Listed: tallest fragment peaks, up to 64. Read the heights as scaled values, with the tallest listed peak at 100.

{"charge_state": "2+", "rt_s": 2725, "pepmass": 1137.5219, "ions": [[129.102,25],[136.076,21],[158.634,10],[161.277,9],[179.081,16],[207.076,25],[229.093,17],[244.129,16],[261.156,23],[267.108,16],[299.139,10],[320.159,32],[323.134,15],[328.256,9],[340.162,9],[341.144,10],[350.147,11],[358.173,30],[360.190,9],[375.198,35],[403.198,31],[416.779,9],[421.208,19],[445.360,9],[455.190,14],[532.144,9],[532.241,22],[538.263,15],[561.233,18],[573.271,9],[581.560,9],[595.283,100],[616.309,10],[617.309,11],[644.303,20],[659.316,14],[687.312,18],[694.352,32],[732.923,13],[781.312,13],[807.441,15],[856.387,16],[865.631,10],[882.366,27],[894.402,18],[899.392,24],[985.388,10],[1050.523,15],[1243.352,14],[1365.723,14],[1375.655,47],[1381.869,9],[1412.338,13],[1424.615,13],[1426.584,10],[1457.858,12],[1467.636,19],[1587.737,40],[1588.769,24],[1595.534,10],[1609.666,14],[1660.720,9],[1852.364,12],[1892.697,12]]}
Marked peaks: 261.156 (y2 +NK); 375.198 (y3 +N); 538.263 (y4 +Y); 595.283 (y5 +G); 694.352 (y6 +V); 807.441 (y7 +I); 1050.523 (y9 +EN); 1375.655 (y12 +PNN); 1587.737 (y14 +PD); 207.076 (b1 +(carb)-Y); 320.159 (b2 +L); 421.208 (b3 +T); 687.312 (b5 +EH); 899.392 (b7 +PD); 129.102 (y1-18); 244.129 (y2-17); 358.173 (y3-17); 403.198 (b3-18); 532.241 (b4-18); 179.081 (a1); 659.316 (a5); 229.093 (internal-NN); 267.108 (internal-EH); 350.147 (internal-HPD); 455.190 (internal-PNNE); 136.076 (imm Y)
Shortlist:
#1 (carb)-YLTEHPDPNNENIVGYNNK | 99%
Molecular formula: C98H144N28O35; Calculated monoisotopic mass: 2273.0349 Da; Error: -2.5 ppm; Protein's organism: Homo sapiens; Order not fixed by the main ion series: E4-H5, P6-D7, P8-N10, E11-N12, N18-K19

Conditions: In terms of species, the sample is from Homo sapiens. The sample: clinical group: histologically normal; time: adult; material: monocytes; extract: basic reversed-phase peptide fractionation; method: basic reversed-phase fractionation, LTQ Orbitrap Elite; fraction: 20. enzyme=trypsin. Fragmentation used: HCD.